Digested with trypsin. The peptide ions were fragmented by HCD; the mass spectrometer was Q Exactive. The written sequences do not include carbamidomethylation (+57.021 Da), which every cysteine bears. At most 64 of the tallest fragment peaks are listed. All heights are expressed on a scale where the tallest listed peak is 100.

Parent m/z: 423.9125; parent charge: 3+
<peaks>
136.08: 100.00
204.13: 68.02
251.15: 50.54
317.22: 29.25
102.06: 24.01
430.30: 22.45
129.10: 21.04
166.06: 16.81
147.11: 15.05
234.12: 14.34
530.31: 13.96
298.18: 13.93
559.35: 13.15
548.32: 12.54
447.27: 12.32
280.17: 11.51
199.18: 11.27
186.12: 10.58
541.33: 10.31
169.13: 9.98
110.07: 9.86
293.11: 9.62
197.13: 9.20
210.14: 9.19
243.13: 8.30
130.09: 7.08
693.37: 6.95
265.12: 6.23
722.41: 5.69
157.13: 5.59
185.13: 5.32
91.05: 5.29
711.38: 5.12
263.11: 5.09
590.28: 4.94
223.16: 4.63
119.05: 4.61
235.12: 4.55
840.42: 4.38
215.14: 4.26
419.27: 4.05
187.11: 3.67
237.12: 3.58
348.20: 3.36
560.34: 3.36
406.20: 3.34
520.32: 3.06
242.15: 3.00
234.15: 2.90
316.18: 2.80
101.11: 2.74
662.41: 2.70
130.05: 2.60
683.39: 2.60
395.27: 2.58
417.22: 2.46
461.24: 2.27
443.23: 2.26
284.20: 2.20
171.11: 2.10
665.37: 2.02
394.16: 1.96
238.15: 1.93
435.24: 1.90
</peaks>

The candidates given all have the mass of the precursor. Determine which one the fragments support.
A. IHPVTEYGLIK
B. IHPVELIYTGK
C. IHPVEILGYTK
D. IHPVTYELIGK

D = IHPVTYELIGK.

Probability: 99%
Assigned peaks: 147.11 y1, 204.13 y2, 317.22 y3, 430.30 y4, 559.35 y5, 722.41 y6, 251.15 b2, 348.20 b3, 447.27 b4, 548.32 b5, 711.38 b6, 840.42 b7, 129.10 y1-H2O, 130.09 y1-NH3, 186.12 y2-H2O, 187.11 y2-NH3, 541.33 y5-H2O, 530.31 b5-H2O, 693.37 b6-H2O, 223.16 a2, 419.27 a4, 520.32 a5, 683.39 a6, 169.13 int(PV-CO), 171.11 int(IG), 197.13 int(PV), 215.14 int(EL-CO), 235.12 int(HP), 237.12 int(TY-CO), 243.13 int(EL), 265.12 int(TY), 280.17 int(PVT-H2O), 284.20 int(LIG), 293.11 int(YE), 298.18 int(PVT), 394.16 int(TYE), 406.20 int(YEL), 435.24 int(HPVT), 461.24 int(PVTY), 590.28 int(PVTYE), 101.11 Imm-K, 102.06 Imm-E, 110.07 Imm-H, 136.08 Imm-Y